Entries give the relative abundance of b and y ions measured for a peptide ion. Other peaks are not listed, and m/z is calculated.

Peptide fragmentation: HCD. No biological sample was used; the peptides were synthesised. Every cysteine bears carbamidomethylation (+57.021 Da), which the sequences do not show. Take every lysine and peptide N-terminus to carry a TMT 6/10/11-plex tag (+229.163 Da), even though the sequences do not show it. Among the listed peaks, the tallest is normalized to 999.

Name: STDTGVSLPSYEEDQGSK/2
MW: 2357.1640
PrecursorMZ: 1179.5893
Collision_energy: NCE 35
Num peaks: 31
317.20 130 b1
376.28 210 y1
418.25 80 b2
463.31 110 y2
520.33 270 y3
533.28 669 b3
634.32 140 b4
648.39 509 y4
684.83 20 y10^2
691.35 350 b5
763.41 210 y5
790.41 410 b6
877.45 649 b7
892.46 160 y6
990.53 440 b8
1021.50 140 y7
1174.62 40 b10
1184.56 90 y8
1271.60 90 y9
1337.68 30 b11
1368.65 999 y10
1466.72 40 b12
1481.73 110 y11
1568.76 230 y12
1595.76 30 b13
1667.83 30 y13
1710.79 130 b14
1724.85 60 y14
1825.90 100 y15
1838.85 20 b15
1982.90 10 b17

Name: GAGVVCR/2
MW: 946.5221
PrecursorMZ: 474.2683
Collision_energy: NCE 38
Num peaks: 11
175.12 769 y1
287.19 70 b1
335.15 70 y2
358.23 60 b2
415.25 260 b3
434.22 70 y3
514.32 999 b4
533.29 80 y4
590.31 130 y5
613.39 709 b5
661.35 100 y6

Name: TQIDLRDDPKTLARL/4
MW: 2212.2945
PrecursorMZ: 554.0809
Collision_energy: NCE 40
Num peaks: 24
132.10 20 y1
287.19 20 y5^2
288.20 30 y2
331.22 80 b1
359.24 20 y3
459.28 210 b2
471.95 719 y10^3
478.79 10 b6^2
509.65 759 y11^3
514.34 849 y7^2
536.30 50 b7^2
547.65 40 b10^3
547.99 20 y12^3
571.86 50 y8^2
572.36 110 b3
573.37 40 y5
581.33 30 b11^3
593.82 350 b8^2
619.03 20 b12^3
628.37 30 y14^3
629.37 130 y9^2
642.71 30 b13^3
687.39 999 b4
800.47 20 b5

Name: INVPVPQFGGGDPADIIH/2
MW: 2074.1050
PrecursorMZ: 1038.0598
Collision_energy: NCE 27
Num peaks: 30
156.08 579 y1
269.16 340 y2
343.25 120 b1
382.24 170 y3
457.30 130 b2
497.27 60 y4
556.37 669 b3
653.42 30 b4
665.36 889 y6
752.49 999 b5
760.38 20 y15^2
780.39 20 y7
837.41 30 y8
894.43 20 y9
951.45 70 y10
977.60 110 b7
1098.52 40 y11
1124.67 120 b8
1181.69 40 b9
1238.71 40 b10
1295.73 30 b11
1323.63 320 y13
1410.76 539 b12
1422.70 10 y14
1519.75 180 y15
1578.85 20 b14
1693.87 60 b15
1732.87 10 y17
1806.96 50 b16
1920.04 60 b17

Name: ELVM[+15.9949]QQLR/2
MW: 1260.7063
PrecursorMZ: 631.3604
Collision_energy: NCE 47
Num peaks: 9
175.12 709 y1
288.20 100 y2
359.21 999 b1
416.26 80 y3
472.30 869 b2
544.32 80 y4
571.37 809 b3
718.40 40 b4
846.46 20 b5